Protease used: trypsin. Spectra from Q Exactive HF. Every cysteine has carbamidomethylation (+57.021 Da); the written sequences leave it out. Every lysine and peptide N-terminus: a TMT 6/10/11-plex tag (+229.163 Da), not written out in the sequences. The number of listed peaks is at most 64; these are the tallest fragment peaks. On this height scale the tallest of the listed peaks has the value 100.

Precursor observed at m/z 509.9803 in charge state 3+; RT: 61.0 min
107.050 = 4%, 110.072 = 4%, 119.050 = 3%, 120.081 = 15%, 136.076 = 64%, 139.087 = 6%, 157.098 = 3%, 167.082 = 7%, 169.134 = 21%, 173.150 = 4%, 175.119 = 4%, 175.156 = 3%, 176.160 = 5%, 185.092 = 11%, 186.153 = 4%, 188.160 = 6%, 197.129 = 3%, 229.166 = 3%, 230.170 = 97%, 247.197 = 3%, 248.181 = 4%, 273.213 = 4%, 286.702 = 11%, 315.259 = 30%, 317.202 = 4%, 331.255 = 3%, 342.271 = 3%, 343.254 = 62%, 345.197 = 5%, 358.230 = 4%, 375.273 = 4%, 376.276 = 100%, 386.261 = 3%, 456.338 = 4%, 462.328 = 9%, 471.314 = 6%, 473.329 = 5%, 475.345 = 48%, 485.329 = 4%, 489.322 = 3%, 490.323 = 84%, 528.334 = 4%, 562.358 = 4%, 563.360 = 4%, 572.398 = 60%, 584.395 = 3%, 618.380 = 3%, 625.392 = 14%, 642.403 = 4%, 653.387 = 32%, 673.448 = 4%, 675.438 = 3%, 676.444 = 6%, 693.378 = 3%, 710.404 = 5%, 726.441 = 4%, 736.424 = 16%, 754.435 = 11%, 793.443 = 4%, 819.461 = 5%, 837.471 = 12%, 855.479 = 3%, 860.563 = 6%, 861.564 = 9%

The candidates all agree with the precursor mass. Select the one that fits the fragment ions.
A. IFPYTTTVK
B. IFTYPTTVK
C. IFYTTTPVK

IFYTTTPVK, listed as C.

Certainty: near certain, 99%
Ion assignments:
376.276: y1
230.170: cleaved tag
490.323: b2
136.076: immonium Y
343.254: b1
572.398: y3
475.345: y2
653.387: b3
315.259: a1
169.134: PV-CO internal
736.424: b4-H2O
120.081: immonium F
625.392: a3
837.471: b5-H2O
286.702: y3++
754.435: b4
462.328: a2
726.441: a4
673.448: y4
855.479: b5
197.129: PV internal